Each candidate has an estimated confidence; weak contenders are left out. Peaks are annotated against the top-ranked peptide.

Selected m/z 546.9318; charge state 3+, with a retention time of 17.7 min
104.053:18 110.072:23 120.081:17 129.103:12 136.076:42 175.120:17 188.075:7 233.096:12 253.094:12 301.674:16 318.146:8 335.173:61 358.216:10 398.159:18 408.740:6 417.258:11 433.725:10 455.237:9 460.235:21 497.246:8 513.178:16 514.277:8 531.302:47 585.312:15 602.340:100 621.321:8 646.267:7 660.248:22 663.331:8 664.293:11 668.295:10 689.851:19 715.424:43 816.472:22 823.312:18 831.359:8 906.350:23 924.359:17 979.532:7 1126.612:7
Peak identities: 104.053 [immonium M], 110.072 [immonium H], 120.081 [immonium F], 136.076 [immonium Y], 175.120 [y1], 233.096 [a2], 253.094 [internal HD], 301.674 [y5++], 358.216 [y6++], 408.740 [y7++], 417.258 [y3], 460.235 [y11+++], 513.178 [b4], 514.277 [y4-NH3], 531.302 [y4], 585.312 [y5-NH3], 602.340 [y5], 621.321 [y10++], 660.248 [b5], 689.851 [y11++], 715.424 [y6], 816.472 [y7], 823.312 [b6], 906.350 [b7-H2O], 924.359 [b7], 979.532 [y8], 1126.612 [y9]
Ranking: {"MEHDFYTLANNKR": "99%"}
Elemental formula: C71H107N21O22S
Bond coverage: 10 of 12
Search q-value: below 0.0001
Species: Nitratidesulfovibrio vulgaris
Residues whose order the peaks leave open: M1-E2, N11-K12

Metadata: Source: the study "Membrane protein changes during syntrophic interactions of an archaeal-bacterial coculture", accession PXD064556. The study's record names Nitratidesulfovibrio vulgaris str. Hildenborough and Methanococcus maripaludis S2. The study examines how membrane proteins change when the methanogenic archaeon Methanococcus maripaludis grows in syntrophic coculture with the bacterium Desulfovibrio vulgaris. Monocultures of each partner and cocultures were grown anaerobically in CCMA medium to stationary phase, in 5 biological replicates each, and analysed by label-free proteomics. Experimental condition: material: whole cells; medium: CCMA medium, anaerobic, 37 °C; time: stationary phase. The enzyme used for digestion was trypsin. Which instrument and fragmentation? Orbitrap Exploris 480 and HCD.